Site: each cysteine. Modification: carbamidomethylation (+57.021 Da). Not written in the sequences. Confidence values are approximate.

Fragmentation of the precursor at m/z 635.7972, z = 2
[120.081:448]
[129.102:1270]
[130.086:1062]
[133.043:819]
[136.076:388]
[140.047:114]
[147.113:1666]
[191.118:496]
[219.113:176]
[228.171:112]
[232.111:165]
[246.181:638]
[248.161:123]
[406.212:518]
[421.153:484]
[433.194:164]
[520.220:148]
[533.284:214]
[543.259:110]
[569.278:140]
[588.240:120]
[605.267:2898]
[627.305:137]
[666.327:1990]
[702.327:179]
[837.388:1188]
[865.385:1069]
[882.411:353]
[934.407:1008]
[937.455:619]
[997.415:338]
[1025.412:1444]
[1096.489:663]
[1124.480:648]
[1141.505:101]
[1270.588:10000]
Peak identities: 1270.588 [p] | 605.267 [b5] | 666.327 [y5] | 147.113 [y1] | 1025.412 [b8] | 129.102 [y1-H2O] | 837.388 [a7] | 865.385 [b7] | 130.086 [y1-NH3] | 133.043 [imm C(cam)] | 1096.489 [a9] | 1124.480 [b9] | 246.181 [y2] | 937.455 [y7] | 406.212 [y3] | 191.118 [a2] | 421.153 [int(PYC)] | 120.081 [imm F] | 136.076 [imm Y] | 997.415 [a8] | 702.327 [b6] | 219.113 [b2] | 433.194 [b7(2+)] | 520.220 [int(PYCV)] | 569.278 [y4] | 588.240 [b5-NH3] | 228.171 [y2-H2O]
Candidate: AFDRDPYCVK, very high, 99%
Mods: only the fixed ones; Monoisotopic mass: 1269.5812 Da; Mass error: -1.1 ppm; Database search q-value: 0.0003; Taxon: Nematostella vectensis; Observed mass: 1269.580 Da; Residues the ladder does not order: A1-F2, R4-D5

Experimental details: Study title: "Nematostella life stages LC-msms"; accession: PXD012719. The sample analysed here came from Nematostella vectensis. The protease here was trypsin. Run on Q Exactive. Fragments with a clear isotope pattern were recalculated as singly charged ions.